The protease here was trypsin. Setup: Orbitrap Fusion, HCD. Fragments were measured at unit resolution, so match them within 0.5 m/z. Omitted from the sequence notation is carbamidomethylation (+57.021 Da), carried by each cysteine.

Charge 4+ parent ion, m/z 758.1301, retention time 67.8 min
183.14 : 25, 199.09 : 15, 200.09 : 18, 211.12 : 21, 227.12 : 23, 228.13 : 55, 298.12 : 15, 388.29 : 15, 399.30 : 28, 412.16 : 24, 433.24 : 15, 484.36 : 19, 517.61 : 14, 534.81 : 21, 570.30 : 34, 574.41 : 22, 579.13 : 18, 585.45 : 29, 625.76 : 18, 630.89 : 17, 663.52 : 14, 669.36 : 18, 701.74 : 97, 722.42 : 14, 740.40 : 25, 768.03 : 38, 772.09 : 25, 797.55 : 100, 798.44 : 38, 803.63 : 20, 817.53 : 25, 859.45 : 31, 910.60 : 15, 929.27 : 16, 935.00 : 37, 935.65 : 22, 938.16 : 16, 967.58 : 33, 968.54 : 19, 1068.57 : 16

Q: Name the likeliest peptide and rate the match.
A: INPEANPEHVCLLGCGVTTGIGAVHNTAK (very high, 99%)

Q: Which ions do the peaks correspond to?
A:
797.55: y8
228.13: b2
798.44: y8+i
935.00: y27^3
570.30: y5
967.58: y10
859.45: y25^3
585.45: y12^2
399.30: y8^2
772.09: y16^2
740.40: y7
211.12: b2-NH3
534.81: y11^2
484.36: y10^2
968.54: y10+i
200.09: a2 or y2-H2O
669.36: y6
1068.57: y11
938.16: b27^3
433.24: y4
910.60: y9
663.52: y14^2
722.42: y7-H2O or y21^3

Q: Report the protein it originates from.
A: S-(hydroxymethyl)glutathione dehydrogenase (HKX05_19875, A0A7Y7QYC3, Sphingomonas sanguinis), residues 155 to 183 (not unique: other genes encoding it, 1).

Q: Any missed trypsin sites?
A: It has none.

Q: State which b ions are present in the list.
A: b2 and b27.